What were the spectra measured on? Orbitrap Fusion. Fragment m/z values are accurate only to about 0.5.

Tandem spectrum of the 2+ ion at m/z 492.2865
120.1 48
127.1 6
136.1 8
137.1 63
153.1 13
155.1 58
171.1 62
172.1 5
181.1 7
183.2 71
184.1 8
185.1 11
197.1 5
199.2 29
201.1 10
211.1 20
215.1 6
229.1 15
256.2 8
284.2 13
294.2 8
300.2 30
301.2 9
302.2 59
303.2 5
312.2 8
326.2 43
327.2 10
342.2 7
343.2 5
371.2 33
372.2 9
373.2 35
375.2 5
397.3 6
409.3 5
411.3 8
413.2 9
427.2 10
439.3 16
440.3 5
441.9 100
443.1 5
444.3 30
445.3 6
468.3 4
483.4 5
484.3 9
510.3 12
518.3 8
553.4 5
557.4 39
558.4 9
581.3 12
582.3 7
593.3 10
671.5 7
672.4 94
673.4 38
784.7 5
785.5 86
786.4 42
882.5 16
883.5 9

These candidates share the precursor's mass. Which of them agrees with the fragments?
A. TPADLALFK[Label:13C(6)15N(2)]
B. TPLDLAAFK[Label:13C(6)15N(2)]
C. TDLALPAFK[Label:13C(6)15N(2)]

Which one? B, TPLDLAAFK[Label:13C(6)15N(2)]. Matched b and y ions: 7 for A, 12 for B and 5 for C.

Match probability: 99%
Peak annotations: 120.1 = imm F; 137.1 = y1-H2O; 155.1 = y1; 171.1 = a2; 181.1 = b2-H2O; 199.2 = b2; 284.2 = a3 or y2-H2O; 294.2 = b3-H2O; 302.2 = y2; 312.2 = b3; 373.2 = y3; 409.3 = b4-H2O; 427.2 = b4; 441.9 = y8 2+; 444.3 = y4; 445.3 = y4 isotope; 483.4 = parent-H2O 2+; 557.4 = y5; 558.4 = y5 isotope; 593.3 = b6-H2O; 672.4 = y6; 673.4 = y6 isotope; 785.5 = y7; 786.4 = y7 isotope; 882.5 = y8; 883.5 = y8 isotope